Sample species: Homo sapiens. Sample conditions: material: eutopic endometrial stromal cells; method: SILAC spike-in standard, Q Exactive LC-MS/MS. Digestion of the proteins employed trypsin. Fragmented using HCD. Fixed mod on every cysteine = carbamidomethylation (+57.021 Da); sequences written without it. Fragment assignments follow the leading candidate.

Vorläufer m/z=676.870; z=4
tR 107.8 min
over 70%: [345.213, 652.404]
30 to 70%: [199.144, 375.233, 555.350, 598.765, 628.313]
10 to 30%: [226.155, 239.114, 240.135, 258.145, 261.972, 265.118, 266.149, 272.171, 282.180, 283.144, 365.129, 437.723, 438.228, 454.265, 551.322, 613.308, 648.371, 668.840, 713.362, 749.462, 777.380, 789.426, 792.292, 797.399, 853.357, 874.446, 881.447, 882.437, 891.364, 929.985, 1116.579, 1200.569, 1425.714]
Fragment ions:
| m/z | ion |
|---|---|
| 345.213 | y3 +PTK |
| 1200.569 | y10 |
| 1425.714 | y12 +PK |
| 713.362 | y12 2+ |
| 797.399 | y14 2+ +PA |
| 881.447 | y16 2+ +PA |
| 929.985 | y17 2+ +P |
| 199.144 | b2 +VV |
| 555.350 | b5 +IKD |
| 652.404 | b6 +P |
| 749.462 | b7 +P |
| 375.233 | b7 2+ |
| 226.155 | internal PK |
| 240.135 | internal APA |
| 258.145 | internal KE |
| 266.149 | internal PPA |
| 454.265 | internal IKDP |
Best candidate: VVIKDPPPPPAPAPKEEEEEPLPTK, probability 90%
Protein: Anthrax toxin receptor 2 (ANTXR2, P58335)
Protein's organism: Homo sapiens